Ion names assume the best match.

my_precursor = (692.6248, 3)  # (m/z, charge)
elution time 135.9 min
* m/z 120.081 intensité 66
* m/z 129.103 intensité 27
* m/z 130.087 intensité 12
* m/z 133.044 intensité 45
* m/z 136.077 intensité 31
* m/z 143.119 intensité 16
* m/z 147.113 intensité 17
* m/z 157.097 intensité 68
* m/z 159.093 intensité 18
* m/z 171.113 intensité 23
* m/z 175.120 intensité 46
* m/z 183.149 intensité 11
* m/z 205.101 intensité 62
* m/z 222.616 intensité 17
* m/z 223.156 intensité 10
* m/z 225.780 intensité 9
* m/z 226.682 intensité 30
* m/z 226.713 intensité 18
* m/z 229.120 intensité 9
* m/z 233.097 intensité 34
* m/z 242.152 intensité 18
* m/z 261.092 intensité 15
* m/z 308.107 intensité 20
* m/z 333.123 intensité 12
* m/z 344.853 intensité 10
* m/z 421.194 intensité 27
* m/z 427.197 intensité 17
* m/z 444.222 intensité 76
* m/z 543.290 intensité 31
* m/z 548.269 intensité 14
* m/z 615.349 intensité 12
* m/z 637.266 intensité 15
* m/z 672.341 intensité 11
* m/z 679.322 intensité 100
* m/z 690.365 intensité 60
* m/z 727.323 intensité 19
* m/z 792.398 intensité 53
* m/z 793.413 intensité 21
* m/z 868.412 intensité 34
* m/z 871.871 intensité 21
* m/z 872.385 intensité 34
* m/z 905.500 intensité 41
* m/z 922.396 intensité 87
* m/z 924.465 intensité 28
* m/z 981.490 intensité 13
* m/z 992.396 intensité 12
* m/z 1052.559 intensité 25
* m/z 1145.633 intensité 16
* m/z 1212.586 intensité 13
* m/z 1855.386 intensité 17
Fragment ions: y1 (175.12), y4 (444.22), y4++ (222.62), y5 (543.29), y6 (690.37), y8 (924.47), y14++ (871.87), y15++ (922.40), b2 (233.10), b8 (992.40), y4-NH3 (427.20), y6-H2O (672.34), a2 (205.10), immonium F (120.08), immonium C(cam) (133.04), immonium Y (136.08)
Possible identities: {"TMTC(cam)EYALC(cam)SFFVPGDR with a sodium ion in place of a proton (+21.982 Da) (unlocalised)": 0.90}
Protein match: WD repeat-containing protein 3 (WDR3, Q9UNX4) | Protein's organism: Homo sapiens | Observed mass: 2074.853 Da

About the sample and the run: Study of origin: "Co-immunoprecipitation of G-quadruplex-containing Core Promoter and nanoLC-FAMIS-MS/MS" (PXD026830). Sample source (organism): Homo sapiens. Recorded for this sample: strain: HEK293T; material: nuclear extract; extract: pull-down with biotinylated G4-containing core promoter DNA; treatment: vehicle (DMSO). Digested with trypsin. The instrument was Orbitrap Exploris 480, and the fragmentation method was HCD.